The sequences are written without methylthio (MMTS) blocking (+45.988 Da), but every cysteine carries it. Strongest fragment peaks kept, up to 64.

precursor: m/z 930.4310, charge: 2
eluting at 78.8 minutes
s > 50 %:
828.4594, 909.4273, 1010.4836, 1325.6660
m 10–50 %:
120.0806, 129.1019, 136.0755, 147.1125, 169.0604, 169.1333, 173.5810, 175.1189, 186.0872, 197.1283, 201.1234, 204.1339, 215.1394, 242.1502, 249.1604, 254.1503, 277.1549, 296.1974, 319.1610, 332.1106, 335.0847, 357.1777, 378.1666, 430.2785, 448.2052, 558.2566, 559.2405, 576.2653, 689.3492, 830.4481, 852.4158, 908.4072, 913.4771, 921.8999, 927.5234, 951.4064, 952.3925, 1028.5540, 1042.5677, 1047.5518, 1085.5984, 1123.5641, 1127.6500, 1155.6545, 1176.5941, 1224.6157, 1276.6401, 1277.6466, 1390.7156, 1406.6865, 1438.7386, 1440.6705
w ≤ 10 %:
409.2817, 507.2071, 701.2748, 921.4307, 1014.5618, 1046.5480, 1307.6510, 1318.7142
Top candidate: GQCSLTTITGYLQEDGK
Chance of being right: 99%
Molecular formula: C77H126N20O29S2
Calculated monoisotopic mass: 1858.8441 Da
Mass error: +1.8 ppm
Matched intensity: 57%
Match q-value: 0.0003
Precursor neutral mass: 1858.847 Da
Termini: one end was not made by the enzyme
Stretches of unproven order: G1-Q2
Peak labels:
* 147.1125 = y1
* 204.1339 = y2
* 319.1610 = y3
* 448.2052 = y4
* 576.2653 = y5
* 689.3492 = y6
* 852.4158 = y7
* 909.4273 = y8
* 1010.4836 = y9
* 1123.5641 = y10
* 1224.6157 = y11
* 1325.6660 = y12
* 1438.7386 = y13
* 186.0872 = b2
* 335.0847 = b3
* 129.1019 = y1-H2O
* 558.2566 = y5-H2O
* 559.2405 = y5-NH3
* 1307.6510 = y12-H2O
* 169.0604 = b2-NH3
* 921.4307 = precursor-H2O++
* 921.8999 = precursor-NH3++
* 197.1283 = internal LT-H2O
* 201.1234 = internal SL
* 215.1394 = internal LT
* 242.1502 = internal LQ
* 249.1604 = internal YL-CO
* 277.1549 = internal YL
* 136.0755 = imm(Y)

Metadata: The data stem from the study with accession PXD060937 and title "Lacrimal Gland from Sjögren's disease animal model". The specimen is from Mus musculus. Lacrimal glands lysed in 8 M urea buffer, sonicated; 200 µg protein digested with trypsin/Lys-C on S-Trap; nanoLC (C18, 120 min gradient) on Orbitrap Fusion, DDA top-20 HCD, label-free quantitation. Recorded for this sample: material: lacrimal gland; strain: NOR/LtJ (NOD-derived); health: Sjögren's disease model (dry eye); time: 38 weeks of age; extract: urea lysate, S-Trap tryptic digest. The protein sample was treated with trypsin for digestion. Spectra were recorded on Orbitrap Fusion ETD using HCD fragmentation.